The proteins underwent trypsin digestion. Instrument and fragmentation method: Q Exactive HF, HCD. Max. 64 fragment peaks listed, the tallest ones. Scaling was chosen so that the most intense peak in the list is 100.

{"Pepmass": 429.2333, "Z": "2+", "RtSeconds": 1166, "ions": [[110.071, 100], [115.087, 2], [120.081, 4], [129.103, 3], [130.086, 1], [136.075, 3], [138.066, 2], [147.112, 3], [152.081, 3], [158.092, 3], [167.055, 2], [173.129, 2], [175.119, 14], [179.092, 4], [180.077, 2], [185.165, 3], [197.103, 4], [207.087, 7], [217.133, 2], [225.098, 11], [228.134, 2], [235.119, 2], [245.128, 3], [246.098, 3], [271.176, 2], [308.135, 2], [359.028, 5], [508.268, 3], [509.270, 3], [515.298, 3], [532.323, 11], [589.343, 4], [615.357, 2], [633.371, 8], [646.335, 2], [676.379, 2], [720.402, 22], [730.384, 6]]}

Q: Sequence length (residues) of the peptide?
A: 7 residues long.

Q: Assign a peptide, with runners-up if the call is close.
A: HSTPFLR
How sure: 98%

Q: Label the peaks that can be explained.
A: 175.12: y(1), 532.32: y(4), 633.37: y(5), 720.40: y(6), 225.10: b(2), 158.09: y(1)-NH3, 271.18: y(2)-NH3, 515.30: y(4)-NH3, 615.36: y(5)-H2O, 207.09: b(2)-H2O, 308.14: b(3)-H2O, 197.10: a(2), 217.13: internal PF-CO, 245.13: internal PF, 110.07: immonium H, 120.08: immonium F

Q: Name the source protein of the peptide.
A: ER lumen protein-retaining receptor (PCOR1329_LOCUS54658, A0ABN9V4N7, Prorocentrum cordatum), residues 208 to 214.

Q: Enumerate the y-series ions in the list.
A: y1, y4, y5 and y6.

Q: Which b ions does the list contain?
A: b2.